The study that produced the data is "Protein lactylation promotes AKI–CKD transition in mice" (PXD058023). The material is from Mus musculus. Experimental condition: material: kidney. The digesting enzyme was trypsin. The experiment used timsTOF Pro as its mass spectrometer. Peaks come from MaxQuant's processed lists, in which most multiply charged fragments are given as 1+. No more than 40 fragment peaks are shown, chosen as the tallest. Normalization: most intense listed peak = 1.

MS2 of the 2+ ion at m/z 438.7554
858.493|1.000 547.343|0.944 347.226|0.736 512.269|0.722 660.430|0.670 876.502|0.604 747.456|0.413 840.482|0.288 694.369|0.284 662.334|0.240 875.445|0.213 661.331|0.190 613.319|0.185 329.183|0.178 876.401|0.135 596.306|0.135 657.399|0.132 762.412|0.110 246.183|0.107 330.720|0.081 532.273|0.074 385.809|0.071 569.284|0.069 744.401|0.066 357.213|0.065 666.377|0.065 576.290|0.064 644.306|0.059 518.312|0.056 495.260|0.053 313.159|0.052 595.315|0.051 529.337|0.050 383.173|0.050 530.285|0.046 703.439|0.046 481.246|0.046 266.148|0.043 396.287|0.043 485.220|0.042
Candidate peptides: {"ESLK[Lactyl]TVK": "more likely than not"}
Observed mass: 875.496 Da
Matched peaks:
858.493|1.000[unknown] 547.343|0.944[y4+] 347.226|0.736[y3+] 512.269|0.722[b4-H2O+] 660.430|0.670[y5+] 876.502|0.604[prec+] 747.456|0.413[y6+] 840.482|0.288[unknown] 694.369|0.284[unknown] 662.334|0.240[unknown] 875.445|0.213[unknown] 661.331|0.190[unknown] 613.319|0.185[b5-H2O+] 329.183|0.178[unknown] 876.401|0.135[unknown] 596.306|0.135[unknown] 657.399|0.132[unknown] 762.412|0.110[unknown] 246.183|0.107[y2+] 330.720|0.081[y5++] 532.273|0.074[unknown] 385.809|0.071[unknown] 569.284|0.069[unknown] 744.401|0.066[unknown] 357.213|0.065[unknown] 666.377|0.065[unknown] 576.290|0.064[unknown] 644.306|0.059[unknown] 518.312|0.056[unknown] 495.260|0.053[unknown] 313.159|0.052[unknown] 595.315|0.051[unknown] 529.337|0.050[y4-H2O+] 383.173|0.050[unknown] 530.285|0.046[b4+] 703.439|0.046[unknown] 481.246|0.046[unknown] 266.148|0.043[unknown] 396.287|0.043[unknown] 485.220|0.042[unknown]